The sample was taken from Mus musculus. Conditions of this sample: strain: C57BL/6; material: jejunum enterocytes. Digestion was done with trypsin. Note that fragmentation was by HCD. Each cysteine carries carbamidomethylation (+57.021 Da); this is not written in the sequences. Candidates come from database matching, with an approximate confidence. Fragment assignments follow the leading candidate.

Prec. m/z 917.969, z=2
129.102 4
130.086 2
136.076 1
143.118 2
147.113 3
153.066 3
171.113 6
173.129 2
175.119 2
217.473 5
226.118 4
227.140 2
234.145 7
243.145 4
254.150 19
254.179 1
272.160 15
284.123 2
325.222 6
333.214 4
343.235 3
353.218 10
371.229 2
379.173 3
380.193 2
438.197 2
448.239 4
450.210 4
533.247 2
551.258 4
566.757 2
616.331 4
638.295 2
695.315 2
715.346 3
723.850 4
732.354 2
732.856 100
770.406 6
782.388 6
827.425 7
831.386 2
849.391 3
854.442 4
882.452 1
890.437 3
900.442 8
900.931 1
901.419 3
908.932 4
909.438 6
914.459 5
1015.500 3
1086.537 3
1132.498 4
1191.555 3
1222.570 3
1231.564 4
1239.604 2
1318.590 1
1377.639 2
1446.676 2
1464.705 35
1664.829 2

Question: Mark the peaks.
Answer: y1 +K = 147.113; y2 +S = 234.145; y3 +V = 333.214; y4 +D = 448.239; y6 +PA = 616.331; y8 +PG = 770.406; y9 +G = 827.425; y10 +S = 914.459; y11 +T = 1015.500; y12 +A = 1086.537; y13 +H(ox) = 1239.604; y15 +PQ = 1464.705; y15²⁺ = 732.856; y16²⁺ +V = 782.388; y17 +T = 1664.829; b2 +VA = 171.113; b3 +T = 272.160; b4 +V = 371.229; y1-H2O = 129.102; y1-NH3 = 130.086; y13-NH3 = 1222.570; y15-H2O²⁺ = 723.850; b3-H2O = 254.150; b4-H2O = 353.218; a2 = 143.118; a4 = 343.235; internal PQ = 226.118; internal PAD = 284.123; internal PQH(ox) = 379.173; internal PGPAD = 438.197; internal PQH(ox)A = 450.210; internal PQH(ox)AT = 551.258

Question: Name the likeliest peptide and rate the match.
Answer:
1. VATVPQH(ox)ATSGPGPADVSK (highly likely)

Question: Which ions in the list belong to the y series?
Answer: y1, y2, y3, y4, y6, y8, y9, y10, y11, y12, y13, y15, y16 and y17.